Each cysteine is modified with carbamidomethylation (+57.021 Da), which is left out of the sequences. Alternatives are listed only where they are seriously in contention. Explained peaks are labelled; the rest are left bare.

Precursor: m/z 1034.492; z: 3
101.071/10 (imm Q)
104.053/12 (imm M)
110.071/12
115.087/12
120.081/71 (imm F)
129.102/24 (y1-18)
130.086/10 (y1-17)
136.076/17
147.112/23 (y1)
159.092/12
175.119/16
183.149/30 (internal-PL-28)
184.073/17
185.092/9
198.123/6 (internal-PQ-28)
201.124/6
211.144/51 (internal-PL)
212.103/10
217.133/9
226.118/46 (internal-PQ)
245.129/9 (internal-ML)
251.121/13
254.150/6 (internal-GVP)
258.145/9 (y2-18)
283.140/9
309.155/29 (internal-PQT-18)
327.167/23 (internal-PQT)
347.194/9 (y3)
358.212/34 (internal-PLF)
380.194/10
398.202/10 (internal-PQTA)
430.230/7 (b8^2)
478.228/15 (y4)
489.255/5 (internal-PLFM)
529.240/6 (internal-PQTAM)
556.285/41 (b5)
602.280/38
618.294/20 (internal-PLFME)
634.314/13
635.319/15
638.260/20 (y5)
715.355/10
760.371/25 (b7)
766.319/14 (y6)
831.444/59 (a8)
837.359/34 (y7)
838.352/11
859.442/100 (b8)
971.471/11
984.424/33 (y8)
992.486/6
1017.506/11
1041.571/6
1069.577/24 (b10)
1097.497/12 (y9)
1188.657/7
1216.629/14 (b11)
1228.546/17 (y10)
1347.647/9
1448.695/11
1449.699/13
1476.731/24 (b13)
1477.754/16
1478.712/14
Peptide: RNAVDFGVPLFMEPQTAMLFAQCMAEK (99%)
Modified residues: only the fixed ones; Share of listed intensity explained: 72%; Protein match: Carbamoyl phosphate synthase arginine-specific large chain, mitochondrial (arg-3, Q7SH52); Position in protein: 1119-1145; Residues whose order the peaks leave open: R1-D5, F6-G7, P9-L10, M12-E13, P14-A17, A25-E26

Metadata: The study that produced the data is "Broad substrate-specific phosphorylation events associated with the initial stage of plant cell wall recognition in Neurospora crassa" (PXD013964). Sample: Neurospora crassa. Recorded for this sample: strain: FGSC 2489; genotype: wild type; medium: Vogel's salts, pre-grown on 2% sucrose; treatment: glucomannodextrins; dose: 2 mM; time: 2 minute. Proteins were subjected to digestion with trypsin. Spectra were acquired on Q Exactive.